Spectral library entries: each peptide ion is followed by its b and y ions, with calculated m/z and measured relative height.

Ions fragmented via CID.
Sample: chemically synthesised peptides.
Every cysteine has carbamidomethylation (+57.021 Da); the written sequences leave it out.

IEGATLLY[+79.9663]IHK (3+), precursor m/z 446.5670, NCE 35
243.1339|120 [b2]
320.6464|20 [y4++]
377.1884|60 [y5++]
397.2558|20 [y3]
433.7304|10 [y6++]
472.2402|20 [b5]
484.2543|30 [y7++]
519.7728|10 [y8++]
548.2836|1000 [y9++]
585.3243|50 [b6]
596.2941|20 [b10++]
612.8049|270 [y10++]
640.2855|120 [y4]
753.3695|60 [y5]

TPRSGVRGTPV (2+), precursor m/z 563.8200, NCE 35
215.1390|1000 [y2]
355.2088|333 [b3]
377.7196|333 [b7++]
456.7541|667 [b9++]
464.7698|667 [y9++]
505.2805|333 [b10++]
513.2961|667 [y10++]
772.4312|1000 [y8]

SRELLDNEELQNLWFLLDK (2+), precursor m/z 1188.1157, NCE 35
373.1830|113 [b3]
375.2238|129 [y3]
486.2671|113 [b4]
488.3079|258 [y4]
543.7567|48 [b9++]
599.3511|177 [b5]
600.2988|81 [b10++]
635.3763|290 [y5]
645.3663|16 [y10++]
664.3281|113 [b11++]
709.8876|32 [y11++]
714.3781|1000 [b6]
721.3495|48 [b12++]
777.8915|242 [b13++]
821.4556|323 [y6]
828.4210|129 [b7]
831.4303|32 [y13++]
870.9312|306 [b14++]
888.9438|32 [y14++]
934.5397|258 [y7]
944.4654|436 [b15++]
945.4858|81 [y15++]
957.4636|403 [b8]
1001.0074|177 [b16++]
1002.0278|161 [y16++]
1048.5826|323 [y8]
1057.5494|323 [b17++]
1066.5492|97 [y17++]
1086.5062|452 [b9]
1115.0630|226 [b18++]
1144.5997|581 [y18++]
1176.6411|97 [y9]
1199.5902|177 [b10]
1289.7252|145 [y10]
1327.6488|484 [b11]
1418.7678|145 [y11]
1441.6918|306 [b12]
1547.8104|32 [y12]
1554.7759|742 [b13]
1661.8534|661 [y13]
1740.8551|516 [b14]
1776.8802|113 [y14]
1887.9236|258 [b15]
1889.9644|81 [y15]

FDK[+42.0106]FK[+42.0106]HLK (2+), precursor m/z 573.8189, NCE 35
260.1969|120 [y2]
263.1026|50 [b2]
284.1843|20 [y4++]
290.6419|30 [b4++]
397.2558|250 [y3]
433.2082|420 [b3]
442.7713|1000 [y6++]
444.2242|40 [b6++]
500.7662|330 [b7++]
567.3613|270 [y4]
580.2766|30 [b4]
714.4297|490 [y5]
750.3821|100 [b5]
884.5353|190 [y6]
887.4410|220 [b6]
999.5622|50 [y7]
1000.5251|320 [b7]

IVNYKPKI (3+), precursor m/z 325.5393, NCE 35
213.1598|30 [b2]
309.6841|10 [b5++]
357.2496|40 [y3]
381.7291|230 [y6++]
422.2580|40 [b7++]
431.2633|1000 [y7++]
648.4079|10 [y5]

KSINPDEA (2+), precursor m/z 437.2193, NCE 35
216.1343|10 [b2]
219.0975|60 [y2]
270.6606|10 [b5++]
328.1741|70 [b6++]
329.2183|220 [b3]
334.1245|30 [y3]
392.6954|720 [b7++]
431.1772|1000 [y4]
443.2613|290 [b4]
540.3140|20 [b5]
545.2202|170 [y5]
655.3409|260 [b6]
658.3043|20 [y6]
745.3363|20 [y7]
784.3835|680 [b7]

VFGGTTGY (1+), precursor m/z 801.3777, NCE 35
239.1026|15 [y2]
247.1441|31 [b2]
304.1656|15 [b3]
340.1503|108 [y3]
361.1870|46 [b4]
441.1980|108 [y4]
462.2347|292 [b5]
498.2195|108 [y5]
555.2409|831 [y6]
563.2824|292 [b6]
620.3038|1000 [b7]
702.3093|231 [y7]

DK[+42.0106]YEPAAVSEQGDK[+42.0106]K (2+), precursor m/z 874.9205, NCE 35
286.1397|110 [b2]
317.2183|40 [y2]
432.2453|10 [y3]
449.2031|220 [b3]
489.2668|60 [y4]
578.2457|260 [b4]
586.3013|40 [y11++]
617.3253|60 [y5]
675.2985|10 [b5]
732.3542|70 [y13++]
746.3679|120 [y6]
817.3727|150 [b7]
833.4000|520 [y7]
916.4411|380 [b8]
932.4683|190 [y8]
1003.5055|180 [y9]
1074.5426|30 [y10]
1132.5157|50 [b10]
1171.5953|1000 [y11]
1260.5742|50 [b11]
1300.6379|230 [y12]
1317.5957|20 [b12]
1432.6227|40 [b13]
1463.7013|140 [y13]
1602.7281|30 [b14]

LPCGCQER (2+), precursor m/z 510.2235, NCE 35
175.1190|10 [y1]
211.1441|20 [b2]
371.1747|30 [b3]
405.1551|160 [y6++]
432.2201|20 [y3]
453.6815|1000 [y7++]
592.2508|30 [y4]
649.2722|140 [y5]
809.3029|170 [y6]
845.3281|20 [b7]
906.3557|30 [y7]

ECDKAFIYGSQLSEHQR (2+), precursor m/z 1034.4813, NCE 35
440.2365|130 [y3]
492.7465|37 [y8++]
533.2025|37 [b4]
542.7421|19 [b9++]
569.2791|93 [y4]
586.2581|167 [b10++]
602.7889|56 [y10++]
604.2396|56 [b5]
656.3110|259 [y5]
659.3309|148 [y11++]
706.8294|37 [b12++]
732.8651|130 [y12++]
750.3454|19 [b13++]
751.3079|93 [b6]
768.3837|56 [y13++]
769.3951|241 [y6]
832.4312|593 [y14++]
864.3920|241 [b7]
889.9446|93 [y15++]
897.4537|93 [y7]
947.4254|56 [b16++]
969.9600|315 [y16++]
984.4857|241 [y8]
1027.4553|56 [b8]
1041.5072|481 [y9]
1084.4768|56 [b9]
1171.5088|37 [b10]
1204.5706|1000 [y10]
1299.5674|74 [b11]
1317.6545|593 [y11]
1412.6515|93 [b12]
1464.7230|611 [y12]
1499.6835|37 [b13]
1535.7601|407 [y13]
1628.7261|111 [b14]
1765.7850|56 [b15]
1778.8821|19 [y15]
1893.8436|74 [b16]

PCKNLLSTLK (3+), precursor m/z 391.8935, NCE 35
130.6021|80 [y2++]
147.1128|110 [y1]
250.6179|20 [b4++]
258.0907|70 [b2]
260.1969|70 [y2]
281.1840|20 [y5++]
307.1600|200 [b5++]
337.7260|30 [y6++]
361.2445|80 [y3]
363.7020|250 [b6++]
386.1856|260 [b3]
407.2180|20 [b7++]
448.2766|1000 [y4]
457.7419|80 [b8++]
458.7949|60 [y8++]
500.2286|170 [b4]
514.2839|60 [b9++]
538.8102|400 [y9++]
561.3607|290 [y5]
613.3126|90 [b5]
674.4447|50 [y6]
726.3967|20 [b6]
788.4876|10 [y7]
914.4764|20 [b8]

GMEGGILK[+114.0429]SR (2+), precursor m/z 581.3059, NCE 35
175.1190|50 [y1]
189.0692|70 [b2]
262.1510|370 [y2]
318.1118|60 [b3]
365.7321|20 [y5++]
375.1333|70 [b4]
394.2429|20 [y6++]
422.7536|50 [y7++]
432.1548|50 [b5]
450.7340|80 [b8++]
487.2749|450 [y8++]
494.2500|30 [b9++]
504.2889|610 [y3]
545.2388|370 [b6]
552.7952|250 [y9++]
617.3729|1000 [y4]
658.3229|230 [b7]
730.4570|160 [y5]
787.4785|220 [y6]
844.4999|460 [y7]
900.4608|430 [b8]
973.5425|150 [y8]
987.4928|80 [b9]